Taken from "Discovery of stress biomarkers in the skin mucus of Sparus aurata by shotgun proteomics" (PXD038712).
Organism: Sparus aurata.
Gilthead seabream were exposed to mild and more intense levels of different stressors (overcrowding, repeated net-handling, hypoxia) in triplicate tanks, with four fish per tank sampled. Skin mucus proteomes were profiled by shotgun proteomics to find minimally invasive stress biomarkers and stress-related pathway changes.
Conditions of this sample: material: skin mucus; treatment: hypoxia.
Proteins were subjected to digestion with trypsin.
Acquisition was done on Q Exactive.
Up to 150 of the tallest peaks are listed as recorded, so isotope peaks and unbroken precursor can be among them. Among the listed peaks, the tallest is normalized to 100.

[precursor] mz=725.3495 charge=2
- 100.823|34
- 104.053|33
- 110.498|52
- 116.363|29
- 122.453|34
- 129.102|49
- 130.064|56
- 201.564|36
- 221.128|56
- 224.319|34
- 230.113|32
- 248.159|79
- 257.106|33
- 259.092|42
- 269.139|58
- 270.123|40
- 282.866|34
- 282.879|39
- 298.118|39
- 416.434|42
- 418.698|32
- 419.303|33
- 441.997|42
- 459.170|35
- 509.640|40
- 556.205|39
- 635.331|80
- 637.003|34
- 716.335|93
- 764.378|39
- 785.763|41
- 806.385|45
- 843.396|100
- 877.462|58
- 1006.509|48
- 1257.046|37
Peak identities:
248.159 → y2
635.331 → y6
764.378 → y7
877.462 → y8
1006.509 → y9
129.102 → y1-H2O
298.118 → b2-NH3
556.205 → b4-NH3
716.335 → precursor-H2O^2+
Candidate: QWEELEGTTQTK - fairly confident, 90%
PTMs: none
Mass error: +4.2 ppm
Matched intensity: 32%
Cleavages seen: 5 of 11
Source protein: Spectrin beta chain (SPTBN2, A0A671YL46)
Position in protein: 1364-1375
Taxon: Sparus aurata